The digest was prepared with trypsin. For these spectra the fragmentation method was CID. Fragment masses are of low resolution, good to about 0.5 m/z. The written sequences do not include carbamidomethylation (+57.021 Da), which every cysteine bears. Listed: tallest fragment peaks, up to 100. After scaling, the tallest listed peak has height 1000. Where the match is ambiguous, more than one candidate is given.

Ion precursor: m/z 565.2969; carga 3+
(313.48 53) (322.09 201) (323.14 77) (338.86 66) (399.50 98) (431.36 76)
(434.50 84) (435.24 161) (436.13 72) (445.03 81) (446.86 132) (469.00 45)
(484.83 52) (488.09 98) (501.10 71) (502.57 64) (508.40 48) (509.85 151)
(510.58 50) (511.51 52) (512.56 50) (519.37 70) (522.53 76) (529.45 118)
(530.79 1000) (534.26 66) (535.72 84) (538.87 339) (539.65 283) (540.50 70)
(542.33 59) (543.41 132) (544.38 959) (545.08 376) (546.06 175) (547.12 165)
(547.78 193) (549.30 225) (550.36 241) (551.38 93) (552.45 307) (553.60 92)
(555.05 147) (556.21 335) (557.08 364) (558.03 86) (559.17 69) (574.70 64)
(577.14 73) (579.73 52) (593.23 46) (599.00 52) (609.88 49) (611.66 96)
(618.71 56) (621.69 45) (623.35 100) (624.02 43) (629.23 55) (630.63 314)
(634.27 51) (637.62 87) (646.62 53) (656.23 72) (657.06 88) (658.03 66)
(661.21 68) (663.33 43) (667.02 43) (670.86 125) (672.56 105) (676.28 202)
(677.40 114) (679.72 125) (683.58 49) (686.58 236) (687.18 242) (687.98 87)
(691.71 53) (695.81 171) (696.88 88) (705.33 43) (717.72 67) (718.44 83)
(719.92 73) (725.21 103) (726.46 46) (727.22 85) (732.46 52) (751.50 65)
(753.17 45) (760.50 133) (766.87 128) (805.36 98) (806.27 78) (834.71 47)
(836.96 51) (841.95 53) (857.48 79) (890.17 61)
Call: KMLDQCLELQLFR
Estimated probability: 99%
Mods: only the fixed ones
Bonds covered: 6 of 12
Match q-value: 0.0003
Order not shown by the fragments: K1-D4, Q5-L7, L9-Q10
Fragment annotation:
b10^2 630.63
y5 676.28
y2 322.09
y3 435.24
b8^2 509.85
b12^2 760.50
y5 iso1 677.40
y6 805.36
b4 488.09